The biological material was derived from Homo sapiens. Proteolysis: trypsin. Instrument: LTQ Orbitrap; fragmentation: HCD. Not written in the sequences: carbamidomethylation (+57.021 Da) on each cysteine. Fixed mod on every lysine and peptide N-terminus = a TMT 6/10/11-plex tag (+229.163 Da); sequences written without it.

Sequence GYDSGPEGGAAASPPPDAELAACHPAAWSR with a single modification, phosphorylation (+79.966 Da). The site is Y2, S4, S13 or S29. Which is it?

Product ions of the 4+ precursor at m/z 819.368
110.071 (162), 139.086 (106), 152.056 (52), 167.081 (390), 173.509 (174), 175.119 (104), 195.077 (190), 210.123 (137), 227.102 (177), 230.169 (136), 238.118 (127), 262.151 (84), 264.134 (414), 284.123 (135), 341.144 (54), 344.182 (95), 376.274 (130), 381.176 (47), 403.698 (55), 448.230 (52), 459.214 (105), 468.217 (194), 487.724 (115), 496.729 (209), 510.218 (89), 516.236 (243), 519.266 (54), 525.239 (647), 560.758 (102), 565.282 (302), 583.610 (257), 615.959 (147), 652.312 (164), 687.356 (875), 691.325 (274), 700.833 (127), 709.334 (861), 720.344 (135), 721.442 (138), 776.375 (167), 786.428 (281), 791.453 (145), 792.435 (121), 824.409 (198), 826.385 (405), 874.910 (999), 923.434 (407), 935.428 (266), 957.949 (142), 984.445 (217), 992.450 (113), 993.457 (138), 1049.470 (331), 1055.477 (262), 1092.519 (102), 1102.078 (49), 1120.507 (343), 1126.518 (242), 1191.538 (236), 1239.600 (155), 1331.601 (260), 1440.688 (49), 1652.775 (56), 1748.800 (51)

Agreement with b5 at 709.334, b9 at 1049.470 and b10 at 1120.507 is found for S13 but not for S4. Looking at b5 at 709.334, b9 at 1049.470 and b10 at 1120.507, the match is with S13, not with Y2. The modification must be on S13, not on S29, to fit y6 at 687.356, y16++ at 874.910 and y17++ at 923.434. The site is S13, that is, GYDSGPEGGAAAS[Phospho]PPPDAELAACHPAAWSR.

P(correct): 99%
Peak labels: 874.910 (y16++), 687.356 (y6), 709.334 (b5), 923.434 (y17++), 826.385 (y15++), 1120.507 (b10), 1049.470 (b9), 565.282 (b3), 691.325 (b5-H2O), 935.428 (b7), 1055.477 (y9), 1331.601 (b13-H3PO4), 583.610 (y16+++), 1126.518 (y10), 1191.538 (b11), 984.445 (y8), 824.409 (y7), 227.102 (PE internal), 652.312 (b4), 110.071 (immonium H), 1239.600 (y11), 615.959 (y17+++), 957.949 (y18-H3PO4++), 993.457 (y19-H3PO4++), 230.169 (intact tag), 720.344 (y13++), 284.123 (GPE internal), 992.450 (b8), 175.119 (y1), 1092.519 (a10), 344.182 (y6++), 510.218 (PPDAE internal), 262.151 (y2), 341.144 (GPEG internal), 519.266 (y4), 448.230 (y3), 1748.800 (y16), 381.176 (PPDA internal)